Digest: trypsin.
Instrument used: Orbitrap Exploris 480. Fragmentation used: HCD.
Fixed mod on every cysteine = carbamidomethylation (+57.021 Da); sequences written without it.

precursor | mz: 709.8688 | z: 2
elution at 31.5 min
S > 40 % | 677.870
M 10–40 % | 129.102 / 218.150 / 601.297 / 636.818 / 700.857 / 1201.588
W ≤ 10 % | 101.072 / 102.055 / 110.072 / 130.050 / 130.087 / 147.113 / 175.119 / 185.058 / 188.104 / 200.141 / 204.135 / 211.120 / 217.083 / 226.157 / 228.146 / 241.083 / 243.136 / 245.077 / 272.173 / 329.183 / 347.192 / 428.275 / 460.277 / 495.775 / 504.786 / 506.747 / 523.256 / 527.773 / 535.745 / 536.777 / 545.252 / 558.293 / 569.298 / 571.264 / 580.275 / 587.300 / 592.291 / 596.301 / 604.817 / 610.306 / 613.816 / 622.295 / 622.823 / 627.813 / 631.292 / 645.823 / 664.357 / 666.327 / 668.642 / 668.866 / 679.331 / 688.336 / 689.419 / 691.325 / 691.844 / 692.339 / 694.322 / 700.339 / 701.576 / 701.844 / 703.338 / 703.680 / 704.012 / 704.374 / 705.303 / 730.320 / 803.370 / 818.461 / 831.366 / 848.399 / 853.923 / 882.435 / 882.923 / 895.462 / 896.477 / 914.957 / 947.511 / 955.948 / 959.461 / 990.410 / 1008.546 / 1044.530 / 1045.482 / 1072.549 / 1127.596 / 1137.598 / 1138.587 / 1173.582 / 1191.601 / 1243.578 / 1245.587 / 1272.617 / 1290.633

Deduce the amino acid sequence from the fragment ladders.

With m/z 709.8688 and charge 2+, the precursor has a neutral mass of 1417.723 Da.

y series | from C-terminus | start H2O + H+ (19.018):
y1 147.113: +128.095 = K
y2 218.150: +71.037 = A
y3 347.192: +129.042 = E
y4 460.277: +113.085 = L/I
y6 689.419: +229.142 = a mass that would fit K + T
y7 818.461: +129.042 = E
y8 947.511: +129.050 = E
y10 1191.601: +244.090 = a mass that would fit M(+15.99) + P
Whole peptide (MH+) minus the last y ion: 227.13 = a mass that would fit A + R, or L/I + N, or Q + V

Start at 1.007 (a proton) and follow the b series from the N-terminus:
b2 228.146: +227.139 = a mass that would fit A + R, or L/I + N, or Q + V
b(n) 730.320: +502.174 = an unread stretch
b(n) 831.366: +101.046 = T
b(n) 959.461: +128.095 = K
b(n) 1072.549: +113.088 = L/I
b(n) 1201.588: +129.039 = E
b(n) 1272.617: +71.029 = A
From the last b ion to the whole peptide (MH+ - H2O): 128.10 = K

What the steps support is {227.139}{244.090}EETKLEAK; they leave the rest open. I and L are not distinguished.

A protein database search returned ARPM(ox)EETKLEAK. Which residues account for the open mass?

The gap of 227.139 is AR, calculated 227.138.
The gap of 244.090 is PM(ox), calculated 244.088.
The whole peptide comes to 1417.724 Da, against 1417.723 measured.

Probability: 99%
Annotated peaks: immonium E at 102.055 | y1-H2O at 129.102 | y1-NH3 at 130.087 | y1 at 147.113 | y2-H2O at 200.141 | b2-NH3 at 211.120 | y2 at 218.150 | b2 at 228.146 | y3-H2O at 329.183 | y3 at 347.192 | y4 at 460.277 | b9-H2O++ at 527.773 | b9++ at 536.777 | y10-H2O++ at 587.300 | b10-H2O++ at 592.291 | y10++ at 596.301 | b10++ at 601.297 | b11-H2O++ at 627.813 | b11++ at 636.818 | parent-CH4SO++ at 677.870 | y6 at 689.419 | parent-H2O++ at 700.857 | b6 at 730.320 | a7 at 803.370 | y7 at 818.461 | b7 at 831.366 | b8-CH4SO at 895.462 | y8 at 947.511 | b8 at 959.461 | b9-CH4SO at 1008.546 | b9 at 1072.549 | y10-CH4SO at 1127.596 | y10-H2O at 1173.582 | y10 at 1191.601 | b10 at 1201.588 | b11 at 1272.617